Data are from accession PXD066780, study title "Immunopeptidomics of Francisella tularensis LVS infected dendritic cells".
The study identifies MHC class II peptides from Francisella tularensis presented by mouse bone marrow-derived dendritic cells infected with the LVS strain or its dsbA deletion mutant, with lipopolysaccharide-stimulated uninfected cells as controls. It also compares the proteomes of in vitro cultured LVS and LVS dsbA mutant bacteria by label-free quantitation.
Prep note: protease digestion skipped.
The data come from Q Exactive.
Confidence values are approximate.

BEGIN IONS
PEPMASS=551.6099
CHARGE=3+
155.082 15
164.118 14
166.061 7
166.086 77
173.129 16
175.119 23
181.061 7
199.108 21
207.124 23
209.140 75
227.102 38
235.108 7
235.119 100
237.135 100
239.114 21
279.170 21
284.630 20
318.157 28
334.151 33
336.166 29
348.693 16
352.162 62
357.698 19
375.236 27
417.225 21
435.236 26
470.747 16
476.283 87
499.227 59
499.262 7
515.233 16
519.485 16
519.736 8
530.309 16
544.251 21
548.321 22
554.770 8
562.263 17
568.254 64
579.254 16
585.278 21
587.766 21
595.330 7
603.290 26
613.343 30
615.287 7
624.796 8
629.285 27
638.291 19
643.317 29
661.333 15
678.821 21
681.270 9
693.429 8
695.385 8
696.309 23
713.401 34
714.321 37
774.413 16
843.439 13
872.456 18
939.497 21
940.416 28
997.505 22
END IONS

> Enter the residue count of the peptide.
A total of 14 residues.

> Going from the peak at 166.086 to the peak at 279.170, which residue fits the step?
The difference is 113.084, which corresponds to leucine or isoleucine (L/I), residue mass 113.084.

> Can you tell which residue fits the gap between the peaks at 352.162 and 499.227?
A residue mass of 147.068, that of phenylalanine (F), matches the observed gap of 147.065.

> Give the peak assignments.
y1 at 166.086, int. PE-28 at 199.108, int. PH-28 at 207.124, a2 at 209.140, int. PE at 227.102, int. FS at 235.108, int. PH at 235.119, b2 at 237.135, int. HT at 239.114, y2 at 279.170, b5-18^2+ at 284.630, int. PHT-18 at 318.157, b3-18 at 334.151, int. PHT at 336.166, b3 at 352.162, int. PHTV at 435.236, b4 at 499.227, int. PHTVL at 548.321, int. PEPHT at 562.263, b5-18 at 568.254, b10-17^2+ at 579.254, b10^2+ at 587.766, b11-18^2+ at 629.285, b11^2+ at 638.291, int. PEPHTV at 661.333, b12-18^2+ at 678.821, y6-18 at 695.385, b6-18 at 696.309, y6 at 713.401, b6 at 714.321, y8 at 939.497, b8 at 940.416

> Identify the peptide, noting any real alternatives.
HVDFSQPEPHTVLF
P(correct): 99%
Also possible: -

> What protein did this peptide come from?
Semaphorin-7A (Sema7a, Q9QUR8, Mus musculus), residues 63 to 76.